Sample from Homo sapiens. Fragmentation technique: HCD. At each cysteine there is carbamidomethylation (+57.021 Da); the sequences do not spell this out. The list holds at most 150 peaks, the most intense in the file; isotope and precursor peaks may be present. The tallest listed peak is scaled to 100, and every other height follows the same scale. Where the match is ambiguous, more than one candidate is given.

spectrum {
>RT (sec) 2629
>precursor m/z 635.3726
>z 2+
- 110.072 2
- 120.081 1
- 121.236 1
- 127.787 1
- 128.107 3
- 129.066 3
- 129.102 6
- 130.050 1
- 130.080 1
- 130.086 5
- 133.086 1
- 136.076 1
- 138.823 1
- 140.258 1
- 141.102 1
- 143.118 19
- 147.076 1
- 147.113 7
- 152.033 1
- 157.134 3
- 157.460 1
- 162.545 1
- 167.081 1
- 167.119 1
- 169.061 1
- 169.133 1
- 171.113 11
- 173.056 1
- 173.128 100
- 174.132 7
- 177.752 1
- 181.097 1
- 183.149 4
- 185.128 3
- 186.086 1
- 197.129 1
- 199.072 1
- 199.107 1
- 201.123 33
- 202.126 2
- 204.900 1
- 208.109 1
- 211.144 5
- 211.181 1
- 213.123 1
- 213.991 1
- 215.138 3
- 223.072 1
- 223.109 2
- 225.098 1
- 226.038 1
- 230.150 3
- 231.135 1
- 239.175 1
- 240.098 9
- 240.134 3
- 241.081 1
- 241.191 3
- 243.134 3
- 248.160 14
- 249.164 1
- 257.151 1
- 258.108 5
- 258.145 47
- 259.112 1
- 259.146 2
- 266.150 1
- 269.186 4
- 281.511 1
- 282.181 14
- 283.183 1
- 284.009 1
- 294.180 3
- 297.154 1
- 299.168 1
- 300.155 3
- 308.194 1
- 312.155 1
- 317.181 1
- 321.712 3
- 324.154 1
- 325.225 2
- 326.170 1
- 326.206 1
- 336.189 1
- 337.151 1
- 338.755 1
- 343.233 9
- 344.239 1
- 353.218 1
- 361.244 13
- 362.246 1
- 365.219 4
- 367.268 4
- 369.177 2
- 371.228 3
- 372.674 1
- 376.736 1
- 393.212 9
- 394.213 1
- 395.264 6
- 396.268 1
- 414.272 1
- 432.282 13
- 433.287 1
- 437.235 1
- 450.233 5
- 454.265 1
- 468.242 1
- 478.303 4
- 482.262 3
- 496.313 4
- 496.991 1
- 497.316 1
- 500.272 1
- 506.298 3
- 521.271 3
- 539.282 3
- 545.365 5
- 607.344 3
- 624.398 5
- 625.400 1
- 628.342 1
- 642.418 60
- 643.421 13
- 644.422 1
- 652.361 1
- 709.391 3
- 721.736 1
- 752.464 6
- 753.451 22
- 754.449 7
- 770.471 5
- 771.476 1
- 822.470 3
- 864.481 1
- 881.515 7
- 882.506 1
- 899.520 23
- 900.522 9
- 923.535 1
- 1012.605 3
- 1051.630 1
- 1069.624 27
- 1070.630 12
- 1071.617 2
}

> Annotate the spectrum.
m/z 173.128: a2
m/z 642.418: y6
m/z 258.145: b3
m/z 201.123: b2
m/z 1069.624: y10
m/z 899.520: y8
m/z 753.451: y7-NH3
m/z 143.118: internal LG-CO
m/z 248.160: y2
m/z 282.181: internal PLA
m/z 643.421: y6 M+1
m/z 361.244: y3
m/z 432.282: y4
m/z 1070.630: y10 M+1
m/z 171.113: internal LG
m/z 343.233: y3-H2O
m/z 240.098: internal EQ-H2O
m/z 900.522: y8 M+1
m/z 754.449: y7-NH3 M+1
m/z 881.515: y8-H2O
m/z 147.113: y1
m/z 174.132: a2 M+1
m/z 395.264: internal PLAL
m/z 752.464: y7-H2O
m/z 129.102: y1-H2O
m/z 258.108: internal EQ
m/z 770.471: y7
m/z 130.086: y1-NH3
m/z 545.365: y5
m/z 211.144: internal PL
m/z 183.149: internal PL-CO
m/z 496.313: internal PLALT
m/z 240.134: b3-H2O
m/z 482.262: b5-H2O
m/z 230.150: a3
m/z 157.134: internal LA-CO
m/z 371.228: b4
m/z 243.134: internal LE
m/z 300.155: internal GLE
m/z 321.712: y6^2
m/z 1012.605: y9
m/z 185.128: internal LA
m/z 215.138: internal LT
m/z 259.146: b3 M+1
m/z 202.126: b2 M+1
m/z 376.736: y7-H2O^2
m/z 644.422: y6 M+2
m/z 414.272: y4-H2O
m/z 771.476: y7 M+1
m/z 362.246: y3 M+1
m/z 433.287: y4 M+1
m/z 353.218: b4-H2O
m/z 283.183: internal PLA M+1
m/z 396.268: internal PLAL M+1
m/z 468.242: internal LEQP
m/z 500.272: b5
m/z 249.164: y2 M+1
m/z 497.316: internal PLALT M+1
m/z 344.239: y3-H2O M+1
m/z 259.112: internal EQ M+1
m/z 231.135: y2-NH3
m/z 197.129: internal LT-H2O

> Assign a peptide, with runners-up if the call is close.
SLGLEQPLALTK (0.99)

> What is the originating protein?
Transcription cofactor vestigial-like protein 4 (VGLL4, Q14135), residues 126 to 137.

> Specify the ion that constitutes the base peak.
Identity of m/z 173.128: a2 - the first 2 residues (SL), charge 1+, minus CO.

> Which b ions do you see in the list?
b2, b3, b4 and b5.